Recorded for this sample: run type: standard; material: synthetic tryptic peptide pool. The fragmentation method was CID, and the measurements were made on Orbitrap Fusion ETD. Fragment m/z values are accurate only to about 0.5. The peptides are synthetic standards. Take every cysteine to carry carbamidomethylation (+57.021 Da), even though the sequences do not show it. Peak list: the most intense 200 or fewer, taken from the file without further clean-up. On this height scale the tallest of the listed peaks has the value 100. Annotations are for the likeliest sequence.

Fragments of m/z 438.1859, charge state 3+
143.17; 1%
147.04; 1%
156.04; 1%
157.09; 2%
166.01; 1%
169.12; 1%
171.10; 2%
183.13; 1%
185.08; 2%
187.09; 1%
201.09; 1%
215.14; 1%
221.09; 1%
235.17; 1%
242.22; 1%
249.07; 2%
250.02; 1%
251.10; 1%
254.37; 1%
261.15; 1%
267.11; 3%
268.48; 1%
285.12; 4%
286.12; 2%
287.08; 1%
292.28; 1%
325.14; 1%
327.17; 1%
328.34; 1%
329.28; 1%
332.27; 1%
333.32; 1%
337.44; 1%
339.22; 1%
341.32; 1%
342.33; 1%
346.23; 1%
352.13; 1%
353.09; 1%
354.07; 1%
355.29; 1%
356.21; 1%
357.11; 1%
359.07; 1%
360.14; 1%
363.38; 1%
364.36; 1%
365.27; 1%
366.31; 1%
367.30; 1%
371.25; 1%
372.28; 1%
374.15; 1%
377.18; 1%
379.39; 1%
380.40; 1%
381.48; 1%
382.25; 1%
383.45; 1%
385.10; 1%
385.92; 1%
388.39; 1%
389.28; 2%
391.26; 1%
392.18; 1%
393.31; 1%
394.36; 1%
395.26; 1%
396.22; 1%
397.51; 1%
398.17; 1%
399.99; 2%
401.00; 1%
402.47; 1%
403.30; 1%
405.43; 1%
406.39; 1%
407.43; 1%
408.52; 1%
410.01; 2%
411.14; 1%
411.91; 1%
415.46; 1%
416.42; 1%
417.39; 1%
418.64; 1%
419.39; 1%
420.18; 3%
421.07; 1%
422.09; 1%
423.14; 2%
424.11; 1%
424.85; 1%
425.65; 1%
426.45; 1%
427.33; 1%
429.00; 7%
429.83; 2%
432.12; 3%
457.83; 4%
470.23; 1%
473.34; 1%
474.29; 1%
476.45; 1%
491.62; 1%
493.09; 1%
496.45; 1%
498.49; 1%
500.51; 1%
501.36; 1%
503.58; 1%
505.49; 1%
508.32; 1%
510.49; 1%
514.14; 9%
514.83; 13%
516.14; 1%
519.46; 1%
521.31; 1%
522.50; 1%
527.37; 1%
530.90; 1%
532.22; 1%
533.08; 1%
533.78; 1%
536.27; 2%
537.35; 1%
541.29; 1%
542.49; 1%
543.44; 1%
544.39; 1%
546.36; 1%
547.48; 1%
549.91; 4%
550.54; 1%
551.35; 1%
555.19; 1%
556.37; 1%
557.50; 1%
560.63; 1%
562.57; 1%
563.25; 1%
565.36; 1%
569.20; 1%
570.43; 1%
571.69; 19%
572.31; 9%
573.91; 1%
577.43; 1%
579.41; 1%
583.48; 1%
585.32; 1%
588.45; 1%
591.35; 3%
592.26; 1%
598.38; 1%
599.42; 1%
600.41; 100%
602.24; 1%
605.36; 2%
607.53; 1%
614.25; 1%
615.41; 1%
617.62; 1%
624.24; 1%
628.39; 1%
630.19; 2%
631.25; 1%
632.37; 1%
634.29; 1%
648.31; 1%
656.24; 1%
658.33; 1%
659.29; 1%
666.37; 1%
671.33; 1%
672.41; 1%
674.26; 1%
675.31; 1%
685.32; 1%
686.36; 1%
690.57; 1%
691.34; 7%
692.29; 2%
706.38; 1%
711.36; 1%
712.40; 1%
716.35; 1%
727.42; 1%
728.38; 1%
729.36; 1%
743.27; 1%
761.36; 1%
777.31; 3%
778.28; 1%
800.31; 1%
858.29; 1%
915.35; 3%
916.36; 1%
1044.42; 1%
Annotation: 285.12 (y2) | 777.31 (y6) | 514.14 (y8++) | 571.69 (y9++) | 600.41 (y10++) | 171.10 (b2) | 514.83 (b9++) | 267.11 (y2-H2O) | 591.35 (y10-H2O++) | 432.12 (precursor-H2O+++) | 778.28 (y6 M+1)
Best match: LGDIHFDDDEH (secure)
Mass error: -0.7 ppm; Matched intensity: 53%; Cleavages seen: 5 of 10; Termini: one end was not made by the enzyme